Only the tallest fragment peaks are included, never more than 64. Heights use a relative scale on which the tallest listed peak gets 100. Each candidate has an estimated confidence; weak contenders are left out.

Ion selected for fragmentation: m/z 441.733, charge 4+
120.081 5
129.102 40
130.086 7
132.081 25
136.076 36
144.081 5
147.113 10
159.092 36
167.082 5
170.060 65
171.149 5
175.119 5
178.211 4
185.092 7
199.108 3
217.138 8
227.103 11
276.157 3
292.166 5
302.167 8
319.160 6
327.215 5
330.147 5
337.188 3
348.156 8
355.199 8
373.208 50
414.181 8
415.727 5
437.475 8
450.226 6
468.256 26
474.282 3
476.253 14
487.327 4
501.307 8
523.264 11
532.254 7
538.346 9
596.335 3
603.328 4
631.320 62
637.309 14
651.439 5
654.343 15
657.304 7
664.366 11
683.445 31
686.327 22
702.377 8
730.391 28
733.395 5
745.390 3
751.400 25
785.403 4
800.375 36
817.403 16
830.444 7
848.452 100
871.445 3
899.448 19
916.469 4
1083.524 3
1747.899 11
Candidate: WVRPDYVPSYKPEK, confident, 99%
Mods: none; Calculated mass: 1762.9043 Da; Share of listed intensity explained: 61%; Bond coverage: 9 of 13; Source protein: Small ribosomal subunit protein uS15m (LOC113494267, A0A7E5VJ66); Protein's organism: Trichoplusia ni; Precursor neutral mass: 1762.903 Da; Residues whose order the peaks leave open: W1-D5
Assigned peaks: y(1)-H2O (129.10), y(1)-NH3 (130.09), imm(Y) (136.08), y(1) (147.11), imm(W) (159.09), internal PS-H2O (167.08), internal PS (185.09), internal PE-CO (199.11), internal PE (227.10), y(2) (276.16), internal YK (292.17), b(5)-NH3^2 (319.16), internal PSY-H2O (330.15), internal PSY (348.16), y(3)-H2O (355.20), y(3) (373.21), y(7)-H2O^2 (415.73), precursor-NH3^4 (437.48), b(7)-NH3^2 (450.23), internal VRPD (468.26), internal PSYK (476.25), y(4) (501.31), internal RPDY (532.25), b(5)-NH3 (637.31), b(5) (654.34), y(5) (664.37), y(6)-H2O (733.40), y(6) (751.40), b(6)-NH3 (800.38), b(6) (817.40), y(7)-H2O (830.44), y(7) (848.45), b(7)-NH3 (899.45), b(7) (916.47), b(9)-NH3 (1083.52)

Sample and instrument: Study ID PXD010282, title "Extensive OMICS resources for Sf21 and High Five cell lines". The study covers Spodoptera frugiperda and Trichoplusia ni. Recorded for this sample: strain: High Five; material: cells; extract: tryptic peptides, high pH reversed-phase prefractionated; method: MaxQuant Andromeda peak list, HCD FTMS. Digested with trypsin. The software merged each recognised isotope cluster into one peak at charge 1.